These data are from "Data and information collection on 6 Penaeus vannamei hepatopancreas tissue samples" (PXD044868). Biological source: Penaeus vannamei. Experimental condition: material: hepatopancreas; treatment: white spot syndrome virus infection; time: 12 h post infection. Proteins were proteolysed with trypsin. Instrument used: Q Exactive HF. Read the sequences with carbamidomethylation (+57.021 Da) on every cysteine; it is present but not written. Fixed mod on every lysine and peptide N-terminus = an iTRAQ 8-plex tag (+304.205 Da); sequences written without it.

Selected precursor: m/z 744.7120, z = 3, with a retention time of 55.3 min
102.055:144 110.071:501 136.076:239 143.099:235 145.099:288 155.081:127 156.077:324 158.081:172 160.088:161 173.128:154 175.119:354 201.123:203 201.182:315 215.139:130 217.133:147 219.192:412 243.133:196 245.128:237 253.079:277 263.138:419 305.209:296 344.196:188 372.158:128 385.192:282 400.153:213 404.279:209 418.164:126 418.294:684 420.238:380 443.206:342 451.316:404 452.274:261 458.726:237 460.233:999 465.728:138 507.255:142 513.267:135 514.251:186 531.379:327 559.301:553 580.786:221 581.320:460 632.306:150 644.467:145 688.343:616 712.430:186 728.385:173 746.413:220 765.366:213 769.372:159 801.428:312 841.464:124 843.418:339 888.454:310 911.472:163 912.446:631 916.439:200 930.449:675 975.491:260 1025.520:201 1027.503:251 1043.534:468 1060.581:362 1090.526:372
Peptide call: FEFDSLVDSSLEVPGMR (0.99)
Calculated mass: 2231.1087 Da
Intensity explained: 41%
Bond coverage: 13 of 16
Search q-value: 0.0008
Species: Penaeus vannamei
Precursor neutral mass: 2231.114 Da
Peptide ends: one end was not made by the enzyme
Labelled peaks: {"102.055": "imm(E)", "175.119": "y1", "385.192": "int. VPGM", "443.206": "y4-NH3", "460.233": "y4", "559.301": "y5", "581.320": "b2", "688.343": "y6", "728.385": "b3", "801.428": "y7", "843.418": "b4", "888.454": "y8", "912.446": "b5-H2O", "930.449": "b5", "975.491": "y9", "1025.520": "b6-H2O", "1043.534": "b6", "1090.526": "y10"}